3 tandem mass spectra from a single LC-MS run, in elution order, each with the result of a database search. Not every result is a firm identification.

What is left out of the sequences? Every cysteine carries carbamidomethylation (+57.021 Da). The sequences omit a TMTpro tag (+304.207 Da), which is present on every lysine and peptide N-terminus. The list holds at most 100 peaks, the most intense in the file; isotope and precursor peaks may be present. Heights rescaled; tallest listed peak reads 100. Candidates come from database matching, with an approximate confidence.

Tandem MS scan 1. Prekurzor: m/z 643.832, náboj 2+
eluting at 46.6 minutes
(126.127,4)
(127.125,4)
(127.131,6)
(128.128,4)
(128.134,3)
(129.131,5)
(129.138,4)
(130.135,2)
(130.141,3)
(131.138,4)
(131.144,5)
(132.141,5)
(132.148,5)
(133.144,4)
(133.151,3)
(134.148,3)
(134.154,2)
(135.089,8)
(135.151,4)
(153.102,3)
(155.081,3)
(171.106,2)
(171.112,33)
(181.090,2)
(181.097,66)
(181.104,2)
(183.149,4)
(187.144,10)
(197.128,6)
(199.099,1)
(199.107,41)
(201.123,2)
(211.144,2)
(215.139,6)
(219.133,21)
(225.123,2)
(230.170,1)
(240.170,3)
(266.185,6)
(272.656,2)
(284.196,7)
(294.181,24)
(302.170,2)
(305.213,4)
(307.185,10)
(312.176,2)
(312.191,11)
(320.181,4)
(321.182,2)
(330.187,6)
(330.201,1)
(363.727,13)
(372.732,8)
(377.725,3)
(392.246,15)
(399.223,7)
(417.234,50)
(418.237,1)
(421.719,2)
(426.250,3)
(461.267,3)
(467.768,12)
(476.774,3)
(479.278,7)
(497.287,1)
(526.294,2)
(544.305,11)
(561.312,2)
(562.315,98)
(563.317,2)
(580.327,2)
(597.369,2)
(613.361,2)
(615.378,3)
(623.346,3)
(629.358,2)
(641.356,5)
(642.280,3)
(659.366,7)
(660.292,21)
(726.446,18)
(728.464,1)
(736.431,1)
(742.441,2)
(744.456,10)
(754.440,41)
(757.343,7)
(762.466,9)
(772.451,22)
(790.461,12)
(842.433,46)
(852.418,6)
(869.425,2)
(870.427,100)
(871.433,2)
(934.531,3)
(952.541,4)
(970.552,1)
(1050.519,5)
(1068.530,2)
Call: SST[+79.9663]PLPTIS (99%)
Fragment matches:
ion	m/z
reporter ion	126.127
reporter ion	127.125
reporter ion	127.131
reporter ion	128.128
reporter ion	128.134
reporter ion	129.131
reporter ion	129.138
reporter ion	130.135
reporter ion	130.141
reporter ion	131.138
reporter ion	131.144
reporter ion	132.141
reporter ion	132.148
reporter ion	133.144
reporter ion	133.151
reporter ion	134.148
reporter ion	134.154
reporter ion	135.151
PT-CO internal	171.112
PT-H2O internal	181.097
PL-CO internal	183.149
TI-CO internal	187.144
TI-H2O internal	197.128
PT internal	199.107
y2-H2O+	201.123
PL internal	211.144
TI internal	215.139
y2+	219.133
LPT-H2O internal	294.181
y3-H2O+	302.170
whole tag	305.213
LPT internal	312.191
y3+	320.181
b1+	392.246
y4-H2O+	399.223
y4+	417.234
y4+ iso1	418.237
b2-H2O+	461.267
b2+	479.278
b3-H3PO4+	562.315
b3-H3PO4+ iso1	563.317
b4-H3PO4+	659.366
b3+	660.292
b4+	757.343
b5-H3PO4+	772.451
a5+	842.433
b5-H2O+	852.418
b5+	870.427
b5+ iso1	871.433
b7-H3PO4+	970.552
b7-H2O+	1050.519
b7+	1068.530

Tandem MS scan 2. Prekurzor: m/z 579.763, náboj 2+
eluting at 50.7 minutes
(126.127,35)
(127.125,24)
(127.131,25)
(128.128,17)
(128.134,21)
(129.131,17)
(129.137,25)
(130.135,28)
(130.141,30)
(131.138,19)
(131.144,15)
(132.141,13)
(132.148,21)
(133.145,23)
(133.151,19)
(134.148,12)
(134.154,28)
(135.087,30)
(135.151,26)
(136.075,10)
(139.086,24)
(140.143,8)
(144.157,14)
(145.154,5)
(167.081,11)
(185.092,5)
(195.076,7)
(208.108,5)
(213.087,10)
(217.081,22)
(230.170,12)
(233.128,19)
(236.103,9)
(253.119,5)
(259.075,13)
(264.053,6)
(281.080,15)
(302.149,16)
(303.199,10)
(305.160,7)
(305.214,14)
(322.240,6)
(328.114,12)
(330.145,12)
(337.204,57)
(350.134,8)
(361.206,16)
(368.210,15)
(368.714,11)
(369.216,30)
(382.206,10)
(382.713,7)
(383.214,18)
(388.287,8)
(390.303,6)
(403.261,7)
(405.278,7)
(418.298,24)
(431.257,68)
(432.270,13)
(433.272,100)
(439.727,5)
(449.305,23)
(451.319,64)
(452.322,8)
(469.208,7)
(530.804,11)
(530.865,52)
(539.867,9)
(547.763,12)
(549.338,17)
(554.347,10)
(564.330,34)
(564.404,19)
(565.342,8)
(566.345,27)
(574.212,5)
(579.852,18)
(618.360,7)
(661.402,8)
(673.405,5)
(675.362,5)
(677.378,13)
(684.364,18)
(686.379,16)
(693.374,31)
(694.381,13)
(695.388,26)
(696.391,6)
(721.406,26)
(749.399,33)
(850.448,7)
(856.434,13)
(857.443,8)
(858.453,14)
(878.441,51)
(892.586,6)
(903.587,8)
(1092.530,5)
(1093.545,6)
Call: LMS[-18.0106]MEM[+15.9949]D (40%)
Fragment matches:
ion	m/z
reporter ion	126.127
reporter ion	127.125
reporter ion	127.131
reporter ion	128.128
reporter ion	128.134
reporter ion	129.131
reporter ion	129.137
reporter ion	130.135
reporter ion	130.141
reporter ion	131.138
reporter ion	131.144
reporter ion	132.141
reporter ion	132.148
reporter ion	133.145
reporter ion	133.151
reporter ion	134.148
reporter ion	134.154
reporter ion	135.151
y2-CH4SO+	217.081
y2+	281.080
whole tag	305.214
a1+	390.303
b1+	418.298
parent-CH4SO++	547.763
b2+	549.338
b3+	618.360
a4+	721.406
b4+	749.399
a5+	850.448
b5+	878.441

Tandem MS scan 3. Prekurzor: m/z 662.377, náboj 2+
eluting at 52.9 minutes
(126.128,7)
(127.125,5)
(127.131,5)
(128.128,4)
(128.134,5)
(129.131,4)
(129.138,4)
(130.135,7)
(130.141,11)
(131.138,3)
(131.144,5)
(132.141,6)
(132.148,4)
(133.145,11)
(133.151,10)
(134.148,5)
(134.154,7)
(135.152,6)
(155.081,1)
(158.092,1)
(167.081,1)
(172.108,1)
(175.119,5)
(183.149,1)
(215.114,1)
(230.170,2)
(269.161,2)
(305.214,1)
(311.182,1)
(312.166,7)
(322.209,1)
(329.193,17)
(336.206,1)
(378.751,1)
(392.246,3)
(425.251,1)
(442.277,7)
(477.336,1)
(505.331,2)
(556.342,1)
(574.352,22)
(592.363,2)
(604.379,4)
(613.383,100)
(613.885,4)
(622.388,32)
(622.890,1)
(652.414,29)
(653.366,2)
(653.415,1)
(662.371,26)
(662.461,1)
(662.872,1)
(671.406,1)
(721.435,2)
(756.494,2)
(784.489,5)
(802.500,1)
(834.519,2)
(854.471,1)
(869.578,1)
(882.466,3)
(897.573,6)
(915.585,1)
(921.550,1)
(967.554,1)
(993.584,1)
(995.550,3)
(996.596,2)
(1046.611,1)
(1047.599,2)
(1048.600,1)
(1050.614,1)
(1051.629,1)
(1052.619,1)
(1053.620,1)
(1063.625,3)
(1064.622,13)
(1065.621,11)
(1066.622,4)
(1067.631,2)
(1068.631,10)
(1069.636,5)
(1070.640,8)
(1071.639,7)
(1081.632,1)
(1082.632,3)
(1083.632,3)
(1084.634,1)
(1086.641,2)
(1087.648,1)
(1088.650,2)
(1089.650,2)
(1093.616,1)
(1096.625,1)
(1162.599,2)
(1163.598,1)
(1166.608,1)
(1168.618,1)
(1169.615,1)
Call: SLS[+79.9663]PILPGR (90%)
Fragment matches:
ion	m/z
reporter ion	126.128
reporter ion	127.125
reporter ion	127.131
reporter ion	128.128
reporter ion	128.134
reporter ion	129.131
reporter ion	129.138
reporter ion	130.135
reporter ion	130.141
reporter ion	131.138
reporter ion	131.144
reporter ion	132.141
reporter ion	132.148
reporter ion	133.145
reporter ion	133.151
reporter ion	134.148
reporter ion	134.154
reporter ion	135.152
PG internal	155.081
y1-NH3+	158.092
y1+	175.119
y2-NH3+	215.114
whole tag	305.214
y3-H2O+	311.182
y3-NH3+	312.166
y3+	329.193
b1+	392.246
y4-NH3+	425.251
y4+	442.277
a2+	477.336
b2+	505.331
b3-H3PO4+	574.352
parent-H3PO4++	613.383
parent-H3PO4++ iso1	613.885
y6+	652.414
parent-H2O++	653.366
y6+ iso1	653.415
parent++	662.371
parent++ iso1	662.872
b4-H3PO4+	671.406
y7-H3PO4+	721.435
b5-H3PO4+	784.489
y8-H3PO4+	834.519
a5+	854.471
b5+	882.466
b6-H3PO4+	897.573
a6+	967.554
b6+	995.550

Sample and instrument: Taxonomy: Homo sapiens. SDS lysis, reduction/alkylation, methanol/chloroform precipitation, Lys-C/trypsin digestion, Fe-NTA phosphopeptide enrichment, TMTpro 18plex labelling, high-pH reversed-phase fractionation into 24 fractions, LC-MS/MS on Orbitrap Ascend. Conditions of this sample: run type: fraction series; extract: Fe-NTA phosphopeptide enrichment; fraction: 23. The digesting enzyme was trypsin. Fragmentation by HCD; spectra measured on Orbitrap Ascend.